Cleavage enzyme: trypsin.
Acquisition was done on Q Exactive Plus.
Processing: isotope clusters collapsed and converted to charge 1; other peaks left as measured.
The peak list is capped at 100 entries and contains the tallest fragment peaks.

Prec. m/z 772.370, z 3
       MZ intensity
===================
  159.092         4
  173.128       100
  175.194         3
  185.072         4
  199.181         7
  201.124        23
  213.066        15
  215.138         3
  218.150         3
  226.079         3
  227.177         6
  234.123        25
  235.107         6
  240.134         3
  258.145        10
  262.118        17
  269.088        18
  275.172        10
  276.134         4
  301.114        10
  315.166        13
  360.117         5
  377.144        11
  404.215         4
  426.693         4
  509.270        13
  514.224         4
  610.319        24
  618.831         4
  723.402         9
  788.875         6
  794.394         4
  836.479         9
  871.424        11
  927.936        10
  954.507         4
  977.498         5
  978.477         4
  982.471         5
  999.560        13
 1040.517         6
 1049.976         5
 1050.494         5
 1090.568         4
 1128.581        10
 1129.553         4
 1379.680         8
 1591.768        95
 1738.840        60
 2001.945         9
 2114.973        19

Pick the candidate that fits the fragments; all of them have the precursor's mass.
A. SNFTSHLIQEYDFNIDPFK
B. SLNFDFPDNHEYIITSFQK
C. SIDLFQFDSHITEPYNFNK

The answer is B.

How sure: secure, 99%
Peak identities:
173.128,a2
199.181,int(II-CO)
201.124,b2
215.138,int(IT)
227.177,int(II)
234.123,int(NF-CO)
235.107,int(SF)
258.145,y2-NH3
262.118,int(NF)
275.172,y2
276.134,int(FQ)
315.166,b3
377.144,int(NFD)
509.270,y4
610.319,y5
723.402,y6
836.479,y7
999.560,y8
1128.581,y9
1379.680,y11
1591.768,y13
1738.840,y14
2114.973,y17